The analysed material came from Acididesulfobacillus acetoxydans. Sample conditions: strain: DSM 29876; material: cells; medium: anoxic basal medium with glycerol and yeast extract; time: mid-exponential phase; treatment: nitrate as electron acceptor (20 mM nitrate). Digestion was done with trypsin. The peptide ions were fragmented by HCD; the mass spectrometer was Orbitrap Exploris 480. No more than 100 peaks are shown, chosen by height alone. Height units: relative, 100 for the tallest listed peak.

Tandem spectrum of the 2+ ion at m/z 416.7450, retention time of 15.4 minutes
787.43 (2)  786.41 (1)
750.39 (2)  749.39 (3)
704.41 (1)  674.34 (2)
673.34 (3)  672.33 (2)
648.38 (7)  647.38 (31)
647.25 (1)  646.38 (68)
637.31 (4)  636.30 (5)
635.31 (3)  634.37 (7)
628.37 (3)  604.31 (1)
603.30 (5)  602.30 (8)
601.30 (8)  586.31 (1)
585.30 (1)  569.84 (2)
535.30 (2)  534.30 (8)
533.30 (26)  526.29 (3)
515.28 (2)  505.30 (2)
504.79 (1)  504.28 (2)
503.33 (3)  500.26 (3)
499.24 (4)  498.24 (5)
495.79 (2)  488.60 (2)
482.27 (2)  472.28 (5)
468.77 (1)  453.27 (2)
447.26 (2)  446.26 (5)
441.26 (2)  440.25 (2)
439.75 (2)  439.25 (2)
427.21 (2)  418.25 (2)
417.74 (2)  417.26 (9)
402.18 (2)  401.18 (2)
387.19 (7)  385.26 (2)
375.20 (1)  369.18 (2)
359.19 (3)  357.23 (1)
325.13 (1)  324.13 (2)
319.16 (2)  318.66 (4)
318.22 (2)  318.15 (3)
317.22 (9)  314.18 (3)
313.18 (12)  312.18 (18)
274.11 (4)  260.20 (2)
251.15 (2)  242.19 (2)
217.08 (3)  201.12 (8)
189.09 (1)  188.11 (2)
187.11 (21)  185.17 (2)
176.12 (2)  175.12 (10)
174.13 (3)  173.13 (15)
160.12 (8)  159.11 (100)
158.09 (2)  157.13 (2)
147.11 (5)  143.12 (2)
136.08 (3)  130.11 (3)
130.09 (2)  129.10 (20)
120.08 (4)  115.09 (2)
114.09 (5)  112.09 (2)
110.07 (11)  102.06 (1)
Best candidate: SVLSEGLK 0.99
Mods: none | Chemical formula: C36H65N9O13 | Calculated monoisotopic mass: 831.4702 Da | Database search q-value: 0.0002 | Species: Acididesulfobacillus acetoxydans
Interpreted peaks: 102.06 -> imm E; 129.10 -> y1-H2O; 130.09 -> y1-NH3; 130.11 -> y1-H2O iso1; 147.11 -> y1; 159.11 -> a2; 160.12 -> a2 iso1; 187.11 -> b2; 188.11 -> b2 iso1; 189.09 -> int. SE-CO; 217.08 -> int. SE; 242.19 -> y2-H2O; 260.20 -> y2; 274.11 -> int. SEG; 317.22 -> y3; 318.22 -> y3 iso1; 387.19 -> int. LSEG; 446.26 -> y4; 447.26 -> y4 iso1; 533.30 -> y5; 534.30 -> y5 iso1; 535.30 -> y5 iso2; 628.37 -> y6-H2O; 646.38 -> y6; 647.38 -> y6 iso1; 648.38 -> y6 iso2
Another precursor seems to contribute: SLREDALKLHADHR (4+), giving 175.12 -> y1; 201.12 -> b2; 312.18 -> y2; 357.23 -> b3; 427.21 -> y3; 498.24 -> y4; 601.30 -> b5; 635.31 -> y5; 672.33 -> b6